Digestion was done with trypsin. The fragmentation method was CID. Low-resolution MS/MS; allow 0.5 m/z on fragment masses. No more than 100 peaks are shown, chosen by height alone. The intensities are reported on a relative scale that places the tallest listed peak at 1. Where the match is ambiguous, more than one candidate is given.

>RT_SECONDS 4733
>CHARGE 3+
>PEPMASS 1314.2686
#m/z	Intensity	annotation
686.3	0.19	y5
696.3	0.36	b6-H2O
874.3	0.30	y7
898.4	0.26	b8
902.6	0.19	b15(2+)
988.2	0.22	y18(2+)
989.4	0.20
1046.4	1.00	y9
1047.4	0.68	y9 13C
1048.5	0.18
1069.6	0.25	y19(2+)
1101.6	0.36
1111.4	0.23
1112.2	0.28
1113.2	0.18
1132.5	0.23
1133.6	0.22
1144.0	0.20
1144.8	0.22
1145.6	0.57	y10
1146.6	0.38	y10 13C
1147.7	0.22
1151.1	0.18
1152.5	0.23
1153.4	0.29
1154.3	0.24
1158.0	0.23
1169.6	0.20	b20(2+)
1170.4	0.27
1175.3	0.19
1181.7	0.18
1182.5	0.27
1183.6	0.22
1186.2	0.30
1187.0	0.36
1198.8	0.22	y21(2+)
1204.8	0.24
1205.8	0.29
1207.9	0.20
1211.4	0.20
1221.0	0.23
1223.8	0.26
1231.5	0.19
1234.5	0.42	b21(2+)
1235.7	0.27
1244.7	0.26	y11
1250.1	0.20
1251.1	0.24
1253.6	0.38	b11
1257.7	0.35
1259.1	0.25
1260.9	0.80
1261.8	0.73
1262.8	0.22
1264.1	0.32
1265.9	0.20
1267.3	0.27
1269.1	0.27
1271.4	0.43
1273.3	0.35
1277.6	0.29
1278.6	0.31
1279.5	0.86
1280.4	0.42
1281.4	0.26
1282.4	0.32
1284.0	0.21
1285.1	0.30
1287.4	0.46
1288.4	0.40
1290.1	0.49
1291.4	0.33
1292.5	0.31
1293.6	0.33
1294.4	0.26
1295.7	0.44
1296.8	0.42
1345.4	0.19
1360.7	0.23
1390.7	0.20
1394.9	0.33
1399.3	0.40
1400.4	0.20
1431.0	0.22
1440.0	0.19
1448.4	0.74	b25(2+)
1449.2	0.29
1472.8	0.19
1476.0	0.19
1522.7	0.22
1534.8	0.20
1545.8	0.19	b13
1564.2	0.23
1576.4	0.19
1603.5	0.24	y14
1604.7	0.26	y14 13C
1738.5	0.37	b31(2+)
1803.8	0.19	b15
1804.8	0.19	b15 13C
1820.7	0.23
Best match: (cam)-TPEELSAIKQVYEEEYGSNLEDDVVGDTSGYYQR
Match probability: 0.25
Also possible: TPEE(cam)LSAIKQVYEEEYGSNLEDDVVGDTSGYYQR (0.10); TPE(cam)ELSAIKQVYEEEYGSNLEDDVVGDTSGYYQR (0.10)